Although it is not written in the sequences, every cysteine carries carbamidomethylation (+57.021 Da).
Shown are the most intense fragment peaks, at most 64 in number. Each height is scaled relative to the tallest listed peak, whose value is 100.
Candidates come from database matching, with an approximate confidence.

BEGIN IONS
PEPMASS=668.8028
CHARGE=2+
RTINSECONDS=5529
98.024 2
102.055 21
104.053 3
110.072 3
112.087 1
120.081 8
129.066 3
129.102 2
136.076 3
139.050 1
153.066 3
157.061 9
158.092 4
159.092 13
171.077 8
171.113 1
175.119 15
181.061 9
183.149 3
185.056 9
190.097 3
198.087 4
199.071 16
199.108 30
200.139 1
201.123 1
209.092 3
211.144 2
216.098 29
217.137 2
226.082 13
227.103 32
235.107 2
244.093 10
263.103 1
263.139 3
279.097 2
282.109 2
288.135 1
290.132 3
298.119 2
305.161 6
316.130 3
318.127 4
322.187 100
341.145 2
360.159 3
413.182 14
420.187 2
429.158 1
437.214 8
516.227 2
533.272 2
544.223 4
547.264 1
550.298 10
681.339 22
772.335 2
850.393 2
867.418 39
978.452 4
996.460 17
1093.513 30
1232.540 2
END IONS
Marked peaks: 175.119: y1 | 322.187: y2 | 437.214: y3 | 550.298: y4 | 681.339: y5 | 867.418: y6 | 996.460: y7 | 1093.513: y8 | 547.264: y8^2 | 244.093: b2 | 341.145: b3 | 158.092: y1-NH3 | 305.161: y2-NH3 | 420.187: y3-NH3 | 533.272: y4-NH3 | 850.393: y6-NH3 | 978.452: y7-H2O | 226.082: b2-H2O | 216.098: a2 | 199.108: int EP-CO | 209.092: int EP-H2O | 227.103: int EP | 235.107: int DF-CO | 263.103: int DF | 288.135: int EW-CO | 290.132: int WM-CO | 298.119: int EW-H2O | 316.130: int EW | 318.127: int WM | 360.159: int MLD | 413.182: int PEW | 544.223: int PEWM | 772.335: int PEWMLD | 102.055: imm E | 104.053: imm M | 112.087: imm R-NH3 | 120.081: imm F | 159.092: imm W
ID: NEPEWMLDFR - confident
Mods: none
Monoisotopic mass: 1335.5918 Da
Share of listed intensity explained: 83%
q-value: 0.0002
Protein match: Iron-sulfur cluster assembly SufBD family protein SAV0846 (SAV0846, Q99VF9)
Taxon: Staphylococcus aureus
Precursor neutral mass: 1335.591 Da
Residues whose order the peaks leave open: N1-E2

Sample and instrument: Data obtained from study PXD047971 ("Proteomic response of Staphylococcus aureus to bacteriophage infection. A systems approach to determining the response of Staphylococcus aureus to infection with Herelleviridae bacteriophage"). The origin of the sample is Staphylococcus aureus. The study asks how a phage-resistant clinical Staphylococcus aureus strain of sequence type 239 responds to infection with a Herelleviridae phage. Exponential cultures were either infected with phage vB_SauM-515A1 at MOI 10 or left uninfected for 30 min, in three biological replicates, and analysed by proteomics alongside transcriptomics. Sample conditions: strain: SA191REV (sequence type 239); material: cells; medium: LB. For digestion, trypsin was used. Mass spectrometer: Q Exactive HF.